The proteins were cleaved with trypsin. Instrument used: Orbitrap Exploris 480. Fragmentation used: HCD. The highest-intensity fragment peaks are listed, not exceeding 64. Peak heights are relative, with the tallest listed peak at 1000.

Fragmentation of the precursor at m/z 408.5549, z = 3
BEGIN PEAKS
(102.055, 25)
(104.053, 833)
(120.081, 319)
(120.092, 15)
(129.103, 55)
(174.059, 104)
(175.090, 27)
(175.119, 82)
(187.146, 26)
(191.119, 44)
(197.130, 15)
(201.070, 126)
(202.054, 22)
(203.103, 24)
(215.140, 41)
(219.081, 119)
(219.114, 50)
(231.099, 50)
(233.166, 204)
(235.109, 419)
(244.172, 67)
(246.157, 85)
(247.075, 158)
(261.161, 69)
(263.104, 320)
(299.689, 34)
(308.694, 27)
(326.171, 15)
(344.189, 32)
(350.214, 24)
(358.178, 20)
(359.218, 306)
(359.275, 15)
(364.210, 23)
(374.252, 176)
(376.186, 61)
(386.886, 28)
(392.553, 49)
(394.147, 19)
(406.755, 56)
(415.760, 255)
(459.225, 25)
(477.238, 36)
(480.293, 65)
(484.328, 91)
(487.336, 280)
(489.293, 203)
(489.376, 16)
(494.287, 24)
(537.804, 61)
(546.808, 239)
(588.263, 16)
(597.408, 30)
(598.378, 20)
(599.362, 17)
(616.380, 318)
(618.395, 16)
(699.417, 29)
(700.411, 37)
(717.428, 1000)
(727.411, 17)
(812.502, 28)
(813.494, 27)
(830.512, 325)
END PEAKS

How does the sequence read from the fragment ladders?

With a charge of 3+, the precursor at m/z 408.5549 amounts to 1222.643 Da as a neutral molecule.

y ions: C-terminus first, starting mass water plus a proton (19.018):
y1 175.119: +156.101 = R
y2 246.157: +71.038 = A
y3 374.252: +128.095 = K
y4 487.336: +113.084 = L/I
y5 616.380: +129.044 = E
y6 717.428: +101.048 = T
y7 830.512: +113.084 = L/I
Step from the last y ion to MH+: 393.14 = residues not identified by this step

Start at 1.007 (a proton) and follow the b series from the N-terminus:
b2 247.075: +246.068 = possibly D + M
b3 394.147: +147.072 = F

That gives {246.068}FLTELKAR; these steps do not settle the rest. L stands for leucine or isoleucine, which have the same mass.

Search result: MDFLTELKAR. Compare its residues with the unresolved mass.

246.068 Da is MD, whose residues add up to 246.067.
Calculated mass 1222.638 Da; observed 1222.643 Da.

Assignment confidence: very strong
Explained peaks: 717.428 (y6); 104.053 (immonium M); 235.109 (int DF-CO); 830.512 (y7); 263.104 (int DF); 120.081 (immonium F); 616.380 (y5); 359.218 (y6^2); 487.336 (y4); 415.760 (y7^2); 546.808 (y9^2); 233.166 (int FL-CO); 489.293 (y8^2); 374.252 (y3); 247.075 (b2); 219.081 (a2); 246.157 (y2); 175.119 (y1); 261.161 (int FL); 244.172 (y4^2); 480.293 (y8-H2O^2); 376.186 (int DFL); 537.804 (y9-H2O^2); 406.755 (y7-H2O^2); 231.099 (int TE); 215.140 (int LT); 477.238 (int DFLT); 299.689 (y5-H2O^2); 699.417 (y6-H2O); 812.502 (y7-H2O); 813.494 (y7-NH3); 308.694 (y5^2); 187.146 (int LT-CO); 102.055 (immonium E); 203.103 (int TE-CO); 350.214 (y6-H2O^2); 394.147 (b3); 197.130 (int LT-H2O)